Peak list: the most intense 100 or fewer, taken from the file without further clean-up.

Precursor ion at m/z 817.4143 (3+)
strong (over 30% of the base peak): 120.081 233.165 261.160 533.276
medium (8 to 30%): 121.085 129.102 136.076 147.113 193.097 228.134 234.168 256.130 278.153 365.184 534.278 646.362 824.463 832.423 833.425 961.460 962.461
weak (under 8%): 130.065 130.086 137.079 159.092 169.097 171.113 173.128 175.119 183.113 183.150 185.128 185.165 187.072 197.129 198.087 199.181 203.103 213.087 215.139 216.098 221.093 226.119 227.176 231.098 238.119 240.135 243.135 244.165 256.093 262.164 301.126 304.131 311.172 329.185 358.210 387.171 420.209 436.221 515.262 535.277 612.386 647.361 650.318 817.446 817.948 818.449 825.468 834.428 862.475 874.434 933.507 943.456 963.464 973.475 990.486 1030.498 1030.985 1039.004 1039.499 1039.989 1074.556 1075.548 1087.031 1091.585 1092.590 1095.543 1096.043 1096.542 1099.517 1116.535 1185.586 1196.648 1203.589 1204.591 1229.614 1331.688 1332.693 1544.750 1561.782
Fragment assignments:
| m/z | ion |
|---|---|
| 147.113 | y1 +K |
| 278.153 | y2 +M |
| 365.184 | y3 +S |
| 436.221 | y4 +A |
| 533.276 | y5 +P |
| 646.362 | y6 +L |
| 832.423 | y8 +GE |
| 961.460 | y9 +E |
| 1074.556 | y10 +L |
| 1203.589 | y11 +E |
| 1331.688 | y12 +K |
| 1561.782 | y14 +TE |
| 874.434 | y15^2 +W |
| 1039.004 | y18^2 +NTN |
| 1095.543 | y19^2 +L |
| 261.160 | b2 +FL |
| 990.486 | b8 |
| 129.102 | y1-H2O |
| 130.086 | y1-NH3 |
| 515.262 | y5-H2O |
| 943.456 | y9-H2O |
| 1185.586 | y11-H2O |
| 1544.750 | y14-NH3 |
| 1030.498 | y18-NH3^2 |
| 973.475 | b8-NH3 |
| 1229.614 | b10-H2O |
| 233.165 | a2 |
| 169.097 | internal PA |
| 187.072 | internal EG |
| 198.087 | internal NT-H2O |
| 199.181 | internal LL-CO |
| 203.103 | internal TE-CO |
| 213.087 | internal TE-H2O |
| 215.139 | internal EL-CO |
| 216.098 | internal NT |
| 227.176 | internal LL |
| 228.134 | internal LN |
| 231.098 | internal TE |
| 238.119 | internal PAS-H2O |
| 243.135 | internal EL |
| 256.130 | internal PAS |
| 311.172 | internal LNT-H2O |
| 329.185 | internal LNT |
| 387.171 | internal PASM |
| 120.081 | immonium F |
| 159.092 | immonium W |
| 121.085 | immonium F 13C |
| 234.168 | a2 13C |
| 262.164 | b2 13C |
| 534.278 | y5 13C |
| 535.277 | y5 13C2 |
| 647.361 | y6 13C |
| 833.425 | y8 13C |
| 834.428 | y8 13C2 |
| 962.461 | y9 13C |
| 963.464 | y9 13C2 |
| 1039.499 | y18^2 13C |
| 1096.043 | y19^2 13C |
| 1096.542 | y19^2 13C2 |
| 1204.591 | y11 13C |
| 1332.693 | y12 13C |
First choice: FLLNTNWTEKELEGELPASMK
Estimated confidence: very strong
Modified residues: none | Elemental formula: C110H172N26O35S | Calculated mass: 2449.2199 Da | Mass error: +0.5 ppm | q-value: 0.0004 | Order not shown by the fragments: F1-L2, N4-N6, G14-E15

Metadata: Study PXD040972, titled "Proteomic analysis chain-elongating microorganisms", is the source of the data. The sample: organism: Clostridium kluyveri-dominated enrichment culture; material: cell pellet; medium: mineral medium. The digestion used trypsin. Fragment spectra were generated by HCD and measured on Q Exactive.